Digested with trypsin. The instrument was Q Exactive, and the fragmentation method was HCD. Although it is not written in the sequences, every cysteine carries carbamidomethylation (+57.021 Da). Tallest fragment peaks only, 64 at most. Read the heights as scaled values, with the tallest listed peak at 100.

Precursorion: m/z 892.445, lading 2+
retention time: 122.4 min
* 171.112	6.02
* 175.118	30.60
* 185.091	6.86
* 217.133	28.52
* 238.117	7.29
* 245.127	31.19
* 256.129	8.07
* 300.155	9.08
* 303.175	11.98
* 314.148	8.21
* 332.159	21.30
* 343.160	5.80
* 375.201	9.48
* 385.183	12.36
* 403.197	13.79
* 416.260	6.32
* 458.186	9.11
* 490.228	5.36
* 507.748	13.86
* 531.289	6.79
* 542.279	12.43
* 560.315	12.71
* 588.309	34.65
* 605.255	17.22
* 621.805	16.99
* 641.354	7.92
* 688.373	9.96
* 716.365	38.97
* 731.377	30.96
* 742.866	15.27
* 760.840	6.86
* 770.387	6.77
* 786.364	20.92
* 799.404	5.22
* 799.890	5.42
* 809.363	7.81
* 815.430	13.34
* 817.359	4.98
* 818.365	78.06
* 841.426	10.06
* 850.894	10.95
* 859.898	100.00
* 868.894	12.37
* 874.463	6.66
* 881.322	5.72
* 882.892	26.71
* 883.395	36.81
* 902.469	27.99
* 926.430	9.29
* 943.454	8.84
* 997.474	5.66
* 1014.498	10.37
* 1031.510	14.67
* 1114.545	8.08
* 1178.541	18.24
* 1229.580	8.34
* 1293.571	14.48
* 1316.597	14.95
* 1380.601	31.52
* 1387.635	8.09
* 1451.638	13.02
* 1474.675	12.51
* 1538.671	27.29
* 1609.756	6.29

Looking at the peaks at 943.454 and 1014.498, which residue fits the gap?
The separation is 71.044, consistent with alanine (A) at residue mass 71.037.

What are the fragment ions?
175.118 = y1; 731.377 = y6; 943.454 = y8; 1014.498 = y9; 507.748 = y9^2; 621.805 = y11^2; 742.866 = y13^2; 171.112 = b2; 300.155 = b3; 542.279 = b5; 641.354 = b6; 770.387 = b7; 841.426 = b8; 1609.756 = b15; 926.430 = y8-NH3; 997.474 = y9-NH3

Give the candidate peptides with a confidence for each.
AVELEVEAPDAEEARR
Estimated confidence: secure
Close rivals: nothing close

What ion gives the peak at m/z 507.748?
The ion y9^2 accounts for m/z 507.748: the last 9 residues (APDAEEARR), charge 2+.